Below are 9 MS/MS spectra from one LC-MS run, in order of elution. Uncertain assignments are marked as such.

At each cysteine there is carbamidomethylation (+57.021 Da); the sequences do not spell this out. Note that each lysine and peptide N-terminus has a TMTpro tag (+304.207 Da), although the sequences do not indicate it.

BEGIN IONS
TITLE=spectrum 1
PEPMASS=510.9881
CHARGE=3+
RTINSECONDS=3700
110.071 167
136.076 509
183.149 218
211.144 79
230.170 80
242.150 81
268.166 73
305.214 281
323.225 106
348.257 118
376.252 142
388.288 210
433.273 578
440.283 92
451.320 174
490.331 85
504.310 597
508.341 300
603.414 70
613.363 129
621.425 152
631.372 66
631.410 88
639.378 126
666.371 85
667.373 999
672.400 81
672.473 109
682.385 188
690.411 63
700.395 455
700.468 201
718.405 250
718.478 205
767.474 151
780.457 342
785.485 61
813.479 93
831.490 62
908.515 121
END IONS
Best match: no peptide assigned

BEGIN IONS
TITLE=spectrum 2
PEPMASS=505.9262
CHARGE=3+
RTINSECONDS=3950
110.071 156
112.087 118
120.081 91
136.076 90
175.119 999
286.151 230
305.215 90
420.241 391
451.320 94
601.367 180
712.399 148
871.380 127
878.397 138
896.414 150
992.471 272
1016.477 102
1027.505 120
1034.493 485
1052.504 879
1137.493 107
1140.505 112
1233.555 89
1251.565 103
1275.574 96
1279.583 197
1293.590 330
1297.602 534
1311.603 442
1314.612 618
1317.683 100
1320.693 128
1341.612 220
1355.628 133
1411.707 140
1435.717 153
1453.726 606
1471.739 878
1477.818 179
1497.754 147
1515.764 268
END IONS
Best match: DVTGAEALLER plus a calcium ion in place of two protons (+37.947 Da), site not determined
Confidence: 40%
Peak annotations: immonium R-NH3 = 112.087, y1+ = 175.119, y2-H2O+ = 286.151, whole tag = 305.215, b1+ = 420.241, y5+ = 601.367, y8-H2O+ = 878.397, y8+ = 896.414, parent+ = 1515.764

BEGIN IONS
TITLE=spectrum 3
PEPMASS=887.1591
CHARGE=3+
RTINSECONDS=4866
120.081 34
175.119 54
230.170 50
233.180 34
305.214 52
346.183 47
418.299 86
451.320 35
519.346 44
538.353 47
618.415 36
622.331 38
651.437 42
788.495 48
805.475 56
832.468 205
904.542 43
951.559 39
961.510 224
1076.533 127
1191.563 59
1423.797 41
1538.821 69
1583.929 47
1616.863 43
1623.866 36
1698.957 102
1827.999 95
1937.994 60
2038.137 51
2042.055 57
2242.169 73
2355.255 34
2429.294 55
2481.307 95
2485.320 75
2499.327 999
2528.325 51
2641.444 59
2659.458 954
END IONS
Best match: LTVSW[+31.9898]LKDDEPLYIGNR
Confidence: 85%
Formula: C108[13C]14H193N25[15N]4O36
Organism: Rattus norvegicus
Order not fixed by the main ion series: S4-L6, P11-L12, Y13-I14, G15-N16
Peak annotations: y1+ = 175.119, whole tag = 305.214, y3+ = 346.183, b1+ = 418.299, b2+ = 519.346, b3+ = 618.415, y5+ = 622.331, y7+ = 832.468, y8+ = 961.510, y9+ = 1076.533, y10+ = 1191.563, b8+ = 1583.929, y11+ = 1623.866, b9+ = 1698.957, b10+ = 1827.999, y13-NH3+ = 1937.994, b12+ = 2038.137, y14+ = 2042.055, y16+ = 2242.169, parent+ = 2659.458

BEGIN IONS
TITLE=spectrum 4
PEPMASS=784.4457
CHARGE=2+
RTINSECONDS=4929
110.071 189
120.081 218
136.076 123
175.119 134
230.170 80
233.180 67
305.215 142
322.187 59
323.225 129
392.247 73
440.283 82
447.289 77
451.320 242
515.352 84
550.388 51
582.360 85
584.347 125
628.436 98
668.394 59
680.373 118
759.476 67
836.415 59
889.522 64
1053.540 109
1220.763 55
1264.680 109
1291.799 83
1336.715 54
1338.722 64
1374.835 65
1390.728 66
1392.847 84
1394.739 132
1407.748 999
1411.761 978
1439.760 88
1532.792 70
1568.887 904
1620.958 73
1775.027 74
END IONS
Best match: PILMELQTYR
Confidence: 80%
Peak annotations: immonium Y = 136.076, y1+ = 175.119, whole tag = 305.215, b2+ = 515.352, b3+ = 628.436, y5+ = 680.373, b4+ = 759.476, y8+ = 1053.540

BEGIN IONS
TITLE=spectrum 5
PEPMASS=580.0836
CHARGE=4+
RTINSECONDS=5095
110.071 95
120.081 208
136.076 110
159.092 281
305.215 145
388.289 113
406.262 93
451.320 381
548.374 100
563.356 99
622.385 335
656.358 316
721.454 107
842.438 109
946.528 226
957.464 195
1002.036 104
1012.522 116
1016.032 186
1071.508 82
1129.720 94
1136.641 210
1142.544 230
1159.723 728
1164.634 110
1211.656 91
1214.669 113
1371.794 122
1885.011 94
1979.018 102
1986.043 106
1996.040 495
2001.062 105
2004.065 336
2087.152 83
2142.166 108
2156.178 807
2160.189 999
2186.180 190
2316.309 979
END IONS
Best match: unassigned

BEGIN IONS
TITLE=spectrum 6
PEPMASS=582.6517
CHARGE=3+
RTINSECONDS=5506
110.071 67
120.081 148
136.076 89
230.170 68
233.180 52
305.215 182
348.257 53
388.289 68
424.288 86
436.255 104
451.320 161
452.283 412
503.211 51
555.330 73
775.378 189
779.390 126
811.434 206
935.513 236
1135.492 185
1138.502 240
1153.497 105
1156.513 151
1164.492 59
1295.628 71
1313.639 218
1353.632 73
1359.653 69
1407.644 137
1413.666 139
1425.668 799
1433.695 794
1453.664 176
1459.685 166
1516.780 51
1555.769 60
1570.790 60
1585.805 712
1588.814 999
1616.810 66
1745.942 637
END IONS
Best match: no peptide assigned

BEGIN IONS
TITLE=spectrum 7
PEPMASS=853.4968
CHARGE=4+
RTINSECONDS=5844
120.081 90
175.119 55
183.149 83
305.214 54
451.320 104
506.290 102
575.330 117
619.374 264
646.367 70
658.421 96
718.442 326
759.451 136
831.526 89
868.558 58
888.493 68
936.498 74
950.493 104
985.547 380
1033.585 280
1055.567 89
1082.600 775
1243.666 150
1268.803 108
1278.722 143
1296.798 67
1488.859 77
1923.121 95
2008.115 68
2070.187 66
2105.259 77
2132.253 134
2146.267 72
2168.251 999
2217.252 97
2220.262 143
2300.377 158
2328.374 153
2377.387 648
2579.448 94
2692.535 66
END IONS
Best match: SNLVISDPIPGAKPLPVPPELAPFVGR with a sodium ion in place of a proton (+21.982 Da); the site is not settled
Confidence: 90%
Organism: Rattus norvegicus
Peak annotations: immonium F = 120.081, y1+ = 175.119, whole tag = 305.214, b2+ = 506.290, y5+ = 575.330, b3+ = 619.374, y6+ = 646.367, int. PGAK = 658.421, b4+ = 718.442, y7+ = 759.451, b5+ = 831.526, int. PIPGAK = 868.558, y8+ = 888.493, y9+ = 985.547, b7+ = 1055.567, y10+ = 1082.600, y12+ = 1278.722, y14+ = 1488.859, b13+ = 1923.121, y18+ = 2146.267

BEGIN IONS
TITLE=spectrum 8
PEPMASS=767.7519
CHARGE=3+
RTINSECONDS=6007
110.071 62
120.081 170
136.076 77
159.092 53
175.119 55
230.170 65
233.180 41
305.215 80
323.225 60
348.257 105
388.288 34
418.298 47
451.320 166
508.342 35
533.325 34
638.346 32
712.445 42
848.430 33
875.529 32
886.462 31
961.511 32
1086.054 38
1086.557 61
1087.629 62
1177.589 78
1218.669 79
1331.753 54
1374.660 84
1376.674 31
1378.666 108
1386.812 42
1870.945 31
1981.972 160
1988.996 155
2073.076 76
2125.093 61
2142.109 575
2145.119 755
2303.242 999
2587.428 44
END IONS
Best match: GFEFTLMVVGESGLGK plus a sodium ion in place of a proton (+21.982 Da), site not determined
Confidence: 40%
Peak annotations: immonium F = 120.081, whole tag = 305.215, y1+ = 451.320, y2+ = 508.342, b3+ = 638.346, b5+ = 886.462, y15-H2O++ = 961.511

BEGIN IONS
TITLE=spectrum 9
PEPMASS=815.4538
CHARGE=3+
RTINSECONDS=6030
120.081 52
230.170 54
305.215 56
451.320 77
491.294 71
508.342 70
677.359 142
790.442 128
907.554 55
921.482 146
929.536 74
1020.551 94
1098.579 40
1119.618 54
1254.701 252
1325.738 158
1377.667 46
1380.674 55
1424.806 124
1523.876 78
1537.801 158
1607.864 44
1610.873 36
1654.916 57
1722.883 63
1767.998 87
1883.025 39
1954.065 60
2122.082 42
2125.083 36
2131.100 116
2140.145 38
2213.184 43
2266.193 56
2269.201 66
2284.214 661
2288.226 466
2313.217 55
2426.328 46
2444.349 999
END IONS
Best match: WADLMVVAPLDANTLGK with a sodium ion in place of a proton (+21.982 Da) (unlocalised)
Confidence: 90%
Organism: Rattus norvegicus
Peak annotations: whole tag = 305.215, y1+ = 451.320, b1+ = 491.294, y2+ = 508.342, b3+ = 677.359, b4+ = 790.442, y6+ = 907.554, b5+ = 921.482, b6+ = 1020.551, b7+ = 1119.618, y9+ = 1254.701, y10+ = 1325.738, y11+ = 1424.806, y12+ = 1523.876, b11+ = 1537.801, y13+ = 1654.916, b13+ = 1722.883, y14+ = 1767.998, y15+ = 1883.025, y16+ = 1954.065, parent+ = 2444.349

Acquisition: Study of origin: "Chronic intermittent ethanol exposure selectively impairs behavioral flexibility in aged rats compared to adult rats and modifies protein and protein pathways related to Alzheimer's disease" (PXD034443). organism=Rattus norvegicus. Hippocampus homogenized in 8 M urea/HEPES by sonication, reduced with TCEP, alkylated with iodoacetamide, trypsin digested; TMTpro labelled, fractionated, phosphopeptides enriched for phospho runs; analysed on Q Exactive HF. Conditions of this sample: material: hippocampus; time: aged (70 weeks old at start); tmt mix: ethanol gavage and water gavage rats; fraction: 14. Cleaved with trypsin. The mass spectrometer was Q Exactive HF.